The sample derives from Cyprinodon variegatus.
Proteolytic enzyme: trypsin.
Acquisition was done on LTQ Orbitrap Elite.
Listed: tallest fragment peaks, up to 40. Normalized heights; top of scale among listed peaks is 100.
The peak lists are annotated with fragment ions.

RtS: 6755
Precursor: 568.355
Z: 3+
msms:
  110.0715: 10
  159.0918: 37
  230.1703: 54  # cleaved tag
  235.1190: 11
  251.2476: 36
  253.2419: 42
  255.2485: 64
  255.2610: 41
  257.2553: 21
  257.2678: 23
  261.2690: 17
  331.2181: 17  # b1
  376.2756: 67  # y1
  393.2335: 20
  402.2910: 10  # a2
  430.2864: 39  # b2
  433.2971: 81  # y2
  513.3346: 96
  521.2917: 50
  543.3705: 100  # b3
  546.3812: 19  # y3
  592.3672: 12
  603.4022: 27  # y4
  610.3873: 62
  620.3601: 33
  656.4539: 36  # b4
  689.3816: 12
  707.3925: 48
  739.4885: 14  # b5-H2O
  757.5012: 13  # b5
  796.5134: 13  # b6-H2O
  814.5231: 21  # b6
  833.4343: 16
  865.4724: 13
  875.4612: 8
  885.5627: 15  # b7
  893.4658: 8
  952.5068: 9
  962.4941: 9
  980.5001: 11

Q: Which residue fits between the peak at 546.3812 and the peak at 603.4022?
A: Measured gap 57.0210 versus residue mass 57.0215: a match to glycine (G).

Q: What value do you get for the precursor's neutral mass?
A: 1702.043 Da, calculated as (m/z − 1.00728) × 3.

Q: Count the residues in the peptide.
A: Residues: 13.

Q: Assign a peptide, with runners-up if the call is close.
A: [TMT6plex]-TVLITGANTGIGK[TMT6plex]
Match probability: 85%
Not ruled out: [TMT6plex]-TVIITGANTGIGK[TMT6plex] [15%]
Mass alone cannot separate the I and L versions.
Likely co-fragmented peptide: [TMT6plex]-YQVSWSLPHK[TMT6plex] [z=3] - y2 513.3346, b2 521.2917, y3 610.3873, b3 620.3601, b4 707.3925, b5 893.4658, b6 980.5001